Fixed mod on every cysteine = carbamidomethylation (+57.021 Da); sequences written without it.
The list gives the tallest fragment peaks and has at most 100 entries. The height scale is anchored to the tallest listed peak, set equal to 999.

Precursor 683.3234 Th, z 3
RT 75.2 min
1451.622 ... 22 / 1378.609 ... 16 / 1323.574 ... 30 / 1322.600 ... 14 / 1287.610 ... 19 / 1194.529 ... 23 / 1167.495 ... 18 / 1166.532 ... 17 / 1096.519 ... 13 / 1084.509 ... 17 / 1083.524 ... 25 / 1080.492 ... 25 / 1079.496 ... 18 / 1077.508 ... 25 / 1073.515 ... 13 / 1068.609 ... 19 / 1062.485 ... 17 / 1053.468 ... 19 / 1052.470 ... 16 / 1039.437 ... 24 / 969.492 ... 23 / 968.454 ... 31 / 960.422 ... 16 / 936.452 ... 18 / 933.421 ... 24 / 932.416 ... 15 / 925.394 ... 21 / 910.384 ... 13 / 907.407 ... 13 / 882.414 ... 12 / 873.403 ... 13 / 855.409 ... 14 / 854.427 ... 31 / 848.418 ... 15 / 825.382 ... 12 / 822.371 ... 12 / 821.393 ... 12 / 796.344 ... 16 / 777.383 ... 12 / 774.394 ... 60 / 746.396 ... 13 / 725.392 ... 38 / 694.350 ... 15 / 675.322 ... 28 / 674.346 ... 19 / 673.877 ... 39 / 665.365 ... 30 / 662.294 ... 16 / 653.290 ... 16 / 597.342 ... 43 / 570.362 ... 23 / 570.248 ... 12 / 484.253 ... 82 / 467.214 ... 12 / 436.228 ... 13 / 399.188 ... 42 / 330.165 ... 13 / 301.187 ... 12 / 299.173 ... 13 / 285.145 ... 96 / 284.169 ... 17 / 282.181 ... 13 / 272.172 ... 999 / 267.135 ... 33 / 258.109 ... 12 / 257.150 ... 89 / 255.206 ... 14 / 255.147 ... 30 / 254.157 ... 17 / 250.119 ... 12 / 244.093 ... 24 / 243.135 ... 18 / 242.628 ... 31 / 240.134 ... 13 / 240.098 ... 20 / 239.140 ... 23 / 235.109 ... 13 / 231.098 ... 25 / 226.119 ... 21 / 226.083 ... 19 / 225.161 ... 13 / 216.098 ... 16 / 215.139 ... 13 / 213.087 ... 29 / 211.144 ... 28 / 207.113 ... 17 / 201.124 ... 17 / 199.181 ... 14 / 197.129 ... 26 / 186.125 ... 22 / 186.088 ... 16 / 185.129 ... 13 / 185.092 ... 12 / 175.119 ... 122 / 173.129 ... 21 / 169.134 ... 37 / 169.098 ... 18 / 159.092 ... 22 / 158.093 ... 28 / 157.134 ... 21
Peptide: (carb)-LENPQHGNFNEQLPDPR (possible, 45%)
Fragment annotation: 175.119 is y_1, 272.172 is y_2, 484.253 is y_4, 242.628 is y_4²⁺, 597.342 is y_5, 299.173 is y_5²⁺, 725.392 is y_6, 933.421 is b_8, 467.214 is b_8²⁺, 1080.492 is b_9, 1194.529 is b_10, 1323.574 is b_11, 662.294 is b_11²⁺, 1451.622 is b_12, 158.093 is y_1-NH3, 255.147 is y_2-NH3, 873.403 is y_15-NH3²⁺, 1062.485 is b_9-H2O, 653.290 is b_11-H2O²⁺, 1166.532 is a_10, 185.092 is int PD-CO, 211.144 is int LP, 213.087 is int PD, 216.098 is int EN-CO, 226.083 is int EN-H2O, 226.119 is int PQ, 240.098 is int EQ-H2O, 244.093 is int EN, 258.109 is int EQ

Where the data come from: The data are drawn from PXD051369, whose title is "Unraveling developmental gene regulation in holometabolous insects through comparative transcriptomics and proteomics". The sample comes from Bombyx mori. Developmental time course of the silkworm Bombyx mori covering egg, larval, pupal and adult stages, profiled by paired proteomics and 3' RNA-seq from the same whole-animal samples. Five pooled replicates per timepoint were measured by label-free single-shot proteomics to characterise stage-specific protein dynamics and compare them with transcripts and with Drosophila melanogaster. Peptides were generated by digestion with trypsin. The mass spectrometer used was Orbitrap Exploris 480, with HCD as the fragmentation method.